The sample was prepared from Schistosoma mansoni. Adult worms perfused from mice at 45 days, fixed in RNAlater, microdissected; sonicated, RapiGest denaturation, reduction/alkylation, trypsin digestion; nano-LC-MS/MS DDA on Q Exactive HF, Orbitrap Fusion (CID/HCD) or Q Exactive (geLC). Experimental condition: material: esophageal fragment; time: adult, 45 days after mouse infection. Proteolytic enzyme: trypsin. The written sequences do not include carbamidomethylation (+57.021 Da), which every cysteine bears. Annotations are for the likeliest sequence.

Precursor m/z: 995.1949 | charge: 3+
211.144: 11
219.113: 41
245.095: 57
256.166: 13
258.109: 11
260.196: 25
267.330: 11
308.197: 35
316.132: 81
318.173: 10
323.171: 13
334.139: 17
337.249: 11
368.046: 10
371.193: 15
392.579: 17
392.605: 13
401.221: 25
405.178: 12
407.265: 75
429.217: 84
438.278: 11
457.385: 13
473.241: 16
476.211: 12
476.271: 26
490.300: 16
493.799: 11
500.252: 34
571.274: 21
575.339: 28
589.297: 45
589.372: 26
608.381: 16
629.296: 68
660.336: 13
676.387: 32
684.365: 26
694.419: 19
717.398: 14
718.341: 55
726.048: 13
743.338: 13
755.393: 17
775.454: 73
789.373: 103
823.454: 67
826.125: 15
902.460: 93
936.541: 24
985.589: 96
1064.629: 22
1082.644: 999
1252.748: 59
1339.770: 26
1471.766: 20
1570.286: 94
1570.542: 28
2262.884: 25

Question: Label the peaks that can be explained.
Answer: 260.196 [y2], 476.271 [y4], 575.339 [y5], 676.387 [y6], 775.454 [y7], 985.589 [y9], 1082.644 [y10], 1252.748 [y12], 1339.770 [y13], 219.113 [b2], 405.178 [b4], 476.211 [b5], 589.297 [b6], 718.341 [b7], 789.373 [b8], 902.460 [b9], 1064.629 [y10-H2O], 211.144 [int IP], 245.095 [int PM(ox)], 256.166 [int ALA], 258.109 [int ADA], 308.197 [int LPP], 316.132 [int PM(ox)A], 334.139 [int FAD], 371.193 [int ADAL], 407.265 [int PPIV], 429.217 [int AIPM(ox)], 500.252 [int PM(ox)ALA], 629.296 [int PM(ox)ALAE]

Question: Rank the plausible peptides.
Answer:
* AFADALEAIPM(ox)ALAENSGLPPIVTVSELK, 98%

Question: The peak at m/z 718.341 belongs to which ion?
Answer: The ion b7 gives the peak at m/z 718.341; it corresponds to the first 7 residues (AFADALE), charge 1+.

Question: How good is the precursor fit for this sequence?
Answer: The error is +0.2 ppm relative to the theoretical m/z of 995.1947.

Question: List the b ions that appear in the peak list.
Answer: b2, b4, b5, b6, b7, b8 and b9.

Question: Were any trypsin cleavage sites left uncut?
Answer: The peptide contains none.